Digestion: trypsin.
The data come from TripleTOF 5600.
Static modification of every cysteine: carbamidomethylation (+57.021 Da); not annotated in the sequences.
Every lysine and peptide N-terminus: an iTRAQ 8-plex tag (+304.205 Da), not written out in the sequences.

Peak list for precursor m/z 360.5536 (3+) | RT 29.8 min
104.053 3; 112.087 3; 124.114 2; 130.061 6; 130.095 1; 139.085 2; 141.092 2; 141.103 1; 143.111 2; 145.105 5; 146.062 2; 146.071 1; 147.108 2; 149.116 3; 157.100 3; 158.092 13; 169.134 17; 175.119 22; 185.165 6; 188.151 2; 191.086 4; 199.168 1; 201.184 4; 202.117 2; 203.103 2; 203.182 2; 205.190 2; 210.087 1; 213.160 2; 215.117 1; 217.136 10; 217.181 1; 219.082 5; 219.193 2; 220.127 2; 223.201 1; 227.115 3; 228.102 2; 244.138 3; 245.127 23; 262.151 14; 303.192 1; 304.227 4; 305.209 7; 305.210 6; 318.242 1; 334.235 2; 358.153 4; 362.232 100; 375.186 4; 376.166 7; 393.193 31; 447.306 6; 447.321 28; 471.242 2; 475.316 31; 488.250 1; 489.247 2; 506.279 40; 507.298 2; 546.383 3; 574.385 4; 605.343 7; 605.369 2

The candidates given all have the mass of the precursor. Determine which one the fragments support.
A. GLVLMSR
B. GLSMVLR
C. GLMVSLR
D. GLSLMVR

A fits best. Matching b and y ions: 8 for A, 4 for B, 4 for C and 4 for D.

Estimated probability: 0.99
Fragment annotation:
- immonium M, 104.053
- immonium R-NH3, 112.087
- y1-NH3, 158.092
- y1, 175.119
- internal LV-CO, 185.165
- internal MS-CO, 191.086
- internal LV, 213.160
- internal MS, 219.082
- y2-H2O, 244.138
- y2-NH3, 245.127
- y2, 262.151
- cleaved tag, 305.210
- a1, 334.235
- b1, 362.232
- y3-H2O, 375.186
- y3-NH3, 376.166
- y3, 393.193
- a2, 447.321
- b2, 475.316
- y4-NH3, 489.247
- y4, 506.279
- a3, 546.383
- b3, 574.385
- y5, 605.343